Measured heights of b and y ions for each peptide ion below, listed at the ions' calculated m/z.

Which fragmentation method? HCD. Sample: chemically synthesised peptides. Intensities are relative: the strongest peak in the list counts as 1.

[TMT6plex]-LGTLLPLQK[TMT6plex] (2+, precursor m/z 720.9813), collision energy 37
343.254 / 0.190 = b1,
357.739 / 0.010 = y4++,
376.276 / 0.210 = y1,
400.276 / 0.100 = b2,
501.323 / 0.290 = b3,
504.334 / 0.170 = y2,
614.407 / 0.530 = b4,
617.418 / 0.050 = y3,
714.471 / 1.000 = y4,
727.492 / 0.590 = b5,
824.544 / 0.020 = b6,
827.555 / 0.180 = y5,
937.628 / 0.060 = b7,
940.639 / 0.070 = y6,
1041.687 / 0.030 = y7,
1065.687 / 0.050 = b8,
1098.708 / 0.150 = y8

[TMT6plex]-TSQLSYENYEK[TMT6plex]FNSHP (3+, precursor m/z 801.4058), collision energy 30
116.071 / 0.150 = y1,
253.130 / 0.130 = y2,
331.218 / 0.050 = b1,
418.250 / 0.070 = b2,
546.308 / 0.210 = b3,
625.822 / 0.060 = y8++,
659.393 / 0.230 = b4,
682.843 / 0.080 = y9++,
746.425 / 0.300 = b5,
901.472 / 0.380 = b11++,
909.488 / 0.150 = b6,
975.006 / 0.250 = b12++,
1032.028 / 0.630 = b13++,
1038.531 / 0.260 = b7,
1075.544 / 1.000 = b14++,
1144.073 / 0.110 = b15++,
1152.573 / 0.120 = b8

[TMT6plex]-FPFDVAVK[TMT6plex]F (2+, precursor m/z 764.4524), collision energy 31
377.239 / 0.640 = b1,
474.291 / 0.020 = b2,
523.344 / 0.200 = y2,
576.337 / 0.030 = y8++,
621.360 / 0.020 = b3,
622.413 / 0.100 = y3,
681.913 / 0.220 = b8++,
693.450 / 0.160 = y4,
736.387 / 0.370 = b4,
792.518 / 0.350 = y5,
835.455 / 0.070 = b5,
906.492 / 0.100 = b6,
907.545 / 0.100 = y6,
1005.561 / 0.100 = b7,
1054.613 / 0.060 = y7,
1151.666 / 1.000 = y8

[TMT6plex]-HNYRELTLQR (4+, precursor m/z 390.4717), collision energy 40
175.119 / 0.770 = y1,
184.118 / 0.450 = b1++,
208.634 / 0.030 = y3++,
241.140 / 0.180 = b2++,
267.484 / 0.200 = b4+++,
303.178 / 1.000 = y2,
310.498 / 0.280 = b5+++,
322.671 / 0.050 = b3++,
348.193 / 0.010 = b6+++,
367.229 / 0.390 = b1,
400.722 / 0.500 = b4++,
416.262 / 0.510 = y3,
458.272 / 0.030 = y7++,
465.243 / 0.500 = b5++,
481.272 / 0.110 = b2,
517.309 / 0.140 = y4,
521.785 / 0.110 = b6++,
539.804 / 0.050 = y8++,
572.309 / 0.030 = b7++,
596.825 / 0.040 = y9++,
630.393 / 0.030 = y5,
644.335 / 0.040 = b3,
759.436 / 0.030 = y6

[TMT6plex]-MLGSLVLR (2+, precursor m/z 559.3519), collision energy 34
175.119 / 0.940 = y1,
288.203 / 0.040 = y2,
361.211 / 0.340 = b1,
474.295 / 0.190 = b2,
618.348 / 0.360 = b4,
644.409 / 0.290 = y6,
731.432 / 0.830 = b5,
757.493 / 0.400 = y7,
830.501 / 1.000 = b6,
943.585 / 0.330 = b7

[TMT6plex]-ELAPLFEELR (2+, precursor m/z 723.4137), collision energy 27
175.119 / 0.320 = y1,
288.203 / 1.000 = y2,
359.213 / 0.430 = b1,
417.246 / 0.260 = y3,
472.297 / 0.340 = b2,
543.334 / 0.790 = b3,
753.471 / 0.240 = b5,
900.539 / 0.180 = b6,
903.493 / 0.620 = y7,
974.531 / 0.310 = y8,
1029.582 / 0.300 = b7,
1087.615 / 0.380 = y9,
1158.624 / 0.820 = b8,
1271.708 / 0.200 = b9

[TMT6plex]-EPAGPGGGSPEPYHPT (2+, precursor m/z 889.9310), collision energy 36
217.118 / 0.680 = y2,
354.177 / 0.340 = y3,
359.213 / 1.000 = b1,
456.266 / 0.120 = b2,
517.241 / 0.010 = y4,
527.303 / 0.330 = b3,
584.324 / 0.440 = b4,
598.273 / 0.010 = y12++,
614.293 / 0.210 = y5,
681.377 / 0.030 = b5,
710.828 / 0.020 = y15++,
738.398 / 0.160 = b6,
781.875 / 0.210 = b14++,
795.420 / 0.170 = b7,
830.402 / 0.030 = b15++,
840.389 / 0.070 = y7,
852.441 / 0.260 = b8,
927.421 / 0.020 = y8,
939.473 / 0.950 = b9,
984.442 / 0.020 = y9,
1041.464 / 0.010 = y10,
1098.485 / 0.010 = y11,
1165.569 / 0.930 = b11,
1195.538 / 0.040 = y12,
1252.559 / 0.040 = y13,
1262.621 / 0.060 = b12,
1323.596 / 0.010 = y14,
1420.649 / 0.110 = y15,
1425.685 / 0.420 = b13,
1562.744 / 0.030 = b14

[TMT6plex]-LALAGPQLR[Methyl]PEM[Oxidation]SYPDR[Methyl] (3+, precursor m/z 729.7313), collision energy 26
189.135 / 1.000 = y1,
343.254 / 0.270 = b1,
414.291 / 0.100 = b2,
512.724 / 0.080 = y8++,
527.375 / 0.090 = b3,
582.377 / 0.140 = b9++,
598.413 / 0.110 = b4,
655.434 / 0.110 = b5,
695.424 / 0.250 = b11++,
795.391 / 0.060 = y13++,
798.345 / 0.040 = y6,
812.458 / 0.060 = b13++,
830.909 / 0.090 = y14++,
887.451 / 0.100 = y15++,
893.990 / 0.170 = b14++,
922.970 / 0.210 = y16++,
1000.030 / 0.630 = b16++,
1024.440 / 0.100 = y8

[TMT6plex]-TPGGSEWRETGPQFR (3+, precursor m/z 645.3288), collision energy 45
175.119 / 1.000 = y1,
322.187 / 0.100 = y2,
331.218 / 0.630 = b1,
485.292 / 0.090 = b3,
542.314 / 0.170 = b4,
547.299 / 0.110 = y4,
550.788 / 0.070 = b8++,
588.799 / 0.100 = y9++,
604.320 / 0.210 = y5,
629.346 / 0.160 = b5,
694.344 / 0.130 = b11++,
705.368 / 0.320 = y6,
758.388 / 0.250 = b6,
802.384 / 0.120 = y14++,
834.410 / 0.320 = y7

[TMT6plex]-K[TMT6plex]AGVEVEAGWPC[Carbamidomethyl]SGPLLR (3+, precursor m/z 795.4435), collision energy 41
175.119 / 0.260 = y1,
288.203 / 0.060 = y2,
294.218 / 0.050 = b1++,
329.736 / 0.040 = b2++,
358.247 / 0.220 = b3++,
407.781 / 0.170 = b4++,
450.242 / 0.050 = y8++,
472.302 / 1.000 = b5++,
498.340 / 0.060 = y4,
521.837 / 0.280 = b6++,
555.361 / 0.100 = y5,
586.358 / 0.520 = b7++,
587.428 / 0.120 = b1,
621.877 / 0.170 = b8++,
642.393 / 0.200 = y6,
650.387 / 0.210 = b9++,
658.465 / 0.060 = b2,
715.487 / 0.080 = b3,
802.424 / 0.220 = y7,
814.555 / 0.080 = b4,
899.477 / 0.590 = y8,
943.598 / 0.160 = b5,
1042.666 / 0.050 = b6,
1085.556 / 0.040 = y9,
1142.578 / 0.110 = y10,
1171.709 / 0.070 = b7,
1213.615 / 0.090 = y11,
1242.746 / 0.040 = b8,
1299.767 / 0.080 = b9,
1342.657 / 0.050 = y12,
1441.726 / 0.030 = y13,
1570.768 / 0.010 = y14

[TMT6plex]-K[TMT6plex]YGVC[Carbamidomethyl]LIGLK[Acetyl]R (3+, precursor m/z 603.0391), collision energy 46
175.119 / 0.850 = y1,
294.218 / 0.230 = b1++,
345.224 / 0.120 = y2,
375.749 / 0.180 = b2++,
404.260 / 0.500 = b3++,
453.794 / 0.350 = b4++,
458.309 / 0.060 = y3,
515.330 / 0.370 = y4,
529.313 / 0.020 = y9++,
533.810 / 1.000 = b5++,
587.428 / 0.090 = b1,
590.352 / 0.330 = b6++,
628.414 / 0.200 = y5,
646.894 / 0.060 = b7++,
675.404 / 0.090 = b8++,
741.498 / 0.090 = y6,
750.491 / 0.050 = b2,
807.513 / 0.050 = b3,
901.529 / 0.110 = y7,
906.581 / 0.060 = b4,
1000.597 / 0.030 = y8,
1057.619 / 0.070 = y9,
1066.612 / 0.040 = b5,
1179.696 / 0.020 = b6,
1220.682 / 0.100 = y10